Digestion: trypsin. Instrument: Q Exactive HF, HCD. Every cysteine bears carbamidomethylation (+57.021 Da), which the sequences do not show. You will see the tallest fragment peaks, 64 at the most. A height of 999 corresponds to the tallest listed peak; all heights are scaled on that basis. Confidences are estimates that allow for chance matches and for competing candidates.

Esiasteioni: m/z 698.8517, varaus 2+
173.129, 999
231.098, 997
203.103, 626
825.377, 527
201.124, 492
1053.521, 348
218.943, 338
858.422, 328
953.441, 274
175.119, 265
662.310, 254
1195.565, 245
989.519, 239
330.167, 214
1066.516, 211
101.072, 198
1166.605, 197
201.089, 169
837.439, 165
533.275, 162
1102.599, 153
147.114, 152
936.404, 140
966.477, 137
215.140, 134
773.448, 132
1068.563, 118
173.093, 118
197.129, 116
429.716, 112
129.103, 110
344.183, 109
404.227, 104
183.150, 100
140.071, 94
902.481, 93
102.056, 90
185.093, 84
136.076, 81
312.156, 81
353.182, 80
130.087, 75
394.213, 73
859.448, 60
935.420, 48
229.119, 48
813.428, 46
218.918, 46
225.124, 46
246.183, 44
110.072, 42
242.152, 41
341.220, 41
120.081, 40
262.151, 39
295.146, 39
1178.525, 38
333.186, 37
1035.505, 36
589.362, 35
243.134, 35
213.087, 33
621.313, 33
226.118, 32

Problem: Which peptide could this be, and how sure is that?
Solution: TELSETM(ox)TELVK
Confidence: 99%

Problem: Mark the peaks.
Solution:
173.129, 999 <none>
231.098, 997 <b2+>
203.103, 626 <a2+>
825.377, 527 <none>
201.124, 492 <none>
1053.521, 348 <y9+>
218.943, 338 <none>
858.422, 328 <none>
953.441, 274 <none>
175.119, 265 <none>
662.310, 254 <none>
1195.565, 245 <none>
989.519, 239 <y9-CH4SO+>
330.167, 214 <int. ELS>
1066.516, 211 <none>
101.072, 198 <none>
1166.605, 197 <y10+>
201.089, 169 <none>
837.439, 165 <y7+>
533.275, 162 <none>
1102.599, 153 <y10-CH4SO+>
147.114, 152 <y1+>
936.404, 140 <none>
966.477, 137 <y8+>
215.140, 134 <none>
773.448, 132 <y7-CH4SO+>
1068.563, 118 <none>
173.093, 118 <none>
197.129, 116 <none>
429.716, 112 <none>
129.103, 110 <y1-H2O+>
344.183, 109 <b3+>
404.227, 104 <none>
183.150, 100 <none>
140.071, 94 <none>
902.481, 93 <none>
102.056, 90 <immonium E>
185.093, 84 <none>
136.076, 81 <none>
312.156, 81 <int. ELS-H2O>
353.182, 80 <none>
130.087, 75 <y1-NH3+>
394.213, 73 <none>
859.448, 60 <none>
935.420, 48 <none>
229.119, 48 <none>
813.428, 46 <none>
218.918, 46 <none>
225.124, 46 <none>
246.183, 44 <y2+>
110.072, 42 <none>
242.152, 41 <none>
341.220, 41 <none>
120.081, 40 <none>
262.151, 39 <none>
295.146, 39 <none>
1178.525, 38 <none>
333.186, 37 <none>
1035.505, 36 <y9-H2O+>
589.362, 35 <y5+>
243.134, 35 <none>
213.087, 33 <b2-H2O+>
621.313, 33 <none>
226.118, 32 <none>